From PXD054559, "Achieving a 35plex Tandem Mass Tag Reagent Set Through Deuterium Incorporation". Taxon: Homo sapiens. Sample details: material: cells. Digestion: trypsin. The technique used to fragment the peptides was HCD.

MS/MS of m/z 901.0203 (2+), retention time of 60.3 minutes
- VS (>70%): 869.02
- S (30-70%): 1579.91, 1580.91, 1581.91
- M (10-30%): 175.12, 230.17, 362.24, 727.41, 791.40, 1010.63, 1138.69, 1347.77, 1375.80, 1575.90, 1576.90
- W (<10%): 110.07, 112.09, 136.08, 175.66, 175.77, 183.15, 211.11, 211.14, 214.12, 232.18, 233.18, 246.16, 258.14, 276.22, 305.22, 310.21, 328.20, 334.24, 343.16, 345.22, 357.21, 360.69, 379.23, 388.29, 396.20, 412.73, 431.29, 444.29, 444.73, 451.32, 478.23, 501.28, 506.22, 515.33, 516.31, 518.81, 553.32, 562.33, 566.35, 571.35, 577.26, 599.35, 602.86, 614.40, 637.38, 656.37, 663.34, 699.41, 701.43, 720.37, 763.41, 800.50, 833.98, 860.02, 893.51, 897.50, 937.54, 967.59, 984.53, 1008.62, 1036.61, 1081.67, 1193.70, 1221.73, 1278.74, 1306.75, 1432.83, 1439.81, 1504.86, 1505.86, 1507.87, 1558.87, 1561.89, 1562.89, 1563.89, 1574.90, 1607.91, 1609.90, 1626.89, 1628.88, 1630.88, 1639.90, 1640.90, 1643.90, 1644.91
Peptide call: (+304.21)-GPGM(+15.99)GAPLVSVAVVAR (99%)
PTMs: a TMTpro tag on the N-terminus and oxidation on M4
Precursor error: +0.5 ppm
Intensity explained: 43%
Backbone bonds with an ion: 13 of 15
Protein match: tRNA N6-adenosine threonylcarbamoyltransferase (OSGEP, Q9NPF4)
Location: 79-94
Taxon: Homo sapiens
Residues the ladder does not order: P2-G3, P7-L8
Ions assigned:
- 175.12: y1
- 246.16: y2
- 345.22: y3
- 444.29: y4
- 515.33: y5
- 614.40: y6
- 701.43: y7
- 800.50: y8
- 1010.63: y10
- 1081.67: y11
- 1138.69: y12
- 1439.81: y15
- 362.24: b1
- 516.31: b3
- 663.34: b4
- 720.37: b5
- 791.40: b6
- 328.20: y3-NH3
- 1221.73: y13-CH4SO
- 1375.80: y15-CH4SO
- 599.35: b4-CH4SO
- 656.37: b5-CH4SO
- 727.41: b6-CH4SO
- 937.54: b8-CH4SO
- 1036.61: b9-CH4SO
- 334.24: a1
- 431.29: a2
- 763.41: a6
- 869.02: prec-CH4SO(2+)
- 258.14: int. SVA
- 310.21: int. PLV
- 357.21: int. VSVA
- 112.09: immonium R-NH3
- 305.22: cleaved tag